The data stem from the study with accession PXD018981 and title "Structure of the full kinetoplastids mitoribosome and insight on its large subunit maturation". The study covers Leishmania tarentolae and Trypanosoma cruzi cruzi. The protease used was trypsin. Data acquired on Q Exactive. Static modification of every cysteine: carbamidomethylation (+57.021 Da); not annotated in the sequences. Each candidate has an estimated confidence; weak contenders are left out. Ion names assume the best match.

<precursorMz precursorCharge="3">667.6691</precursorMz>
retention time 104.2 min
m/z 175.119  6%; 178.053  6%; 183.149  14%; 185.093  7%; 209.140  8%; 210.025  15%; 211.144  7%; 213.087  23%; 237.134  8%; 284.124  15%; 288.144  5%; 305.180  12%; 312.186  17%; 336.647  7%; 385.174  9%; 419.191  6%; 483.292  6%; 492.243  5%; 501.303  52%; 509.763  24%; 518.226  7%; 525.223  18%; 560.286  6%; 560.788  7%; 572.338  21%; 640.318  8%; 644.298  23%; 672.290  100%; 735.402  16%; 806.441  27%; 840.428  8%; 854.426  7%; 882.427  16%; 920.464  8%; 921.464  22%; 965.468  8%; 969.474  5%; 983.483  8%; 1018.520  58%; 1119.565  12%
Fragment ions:
internal-PI-CO 183.149
internal-PD-CO 185.093
a2 209.140
internal-PI 211.144
internal-PD 213.087
b2 237.134
internal-PDA 284.124
y3 305.180
b6++ 336.647
b7++ 385.174
y5-H2O 483.292
b9++ 492.243
y5 501.303
y10++ 509.763
internal-PDAYA 518.226
b5 525.223
y11++ 560.286
y11++ isotope 560.788
y6 572.338
a6 644.298
b6 672.290
y7 735.402
y8 806.441
b8 882.427
y9 921.464
b9-H2O 965.468
b9 983.483
y10 1018.520
y11 1119.565
Leading candidate: HVCAGFPITPDAYAPVGTK
Estimated confidence: 0.99
Modified residues: only the fixed ones
Precursor mass error: +1.4 ppm
Intensity explained: 85%
Measured neutral mass: 1999.985 Da
Looks chimeric with: KVLFCSGQIESIVNDHR [z=3] - y1 175.119, y5 640.318, y7 840.428, b8 920.464, y8 969.474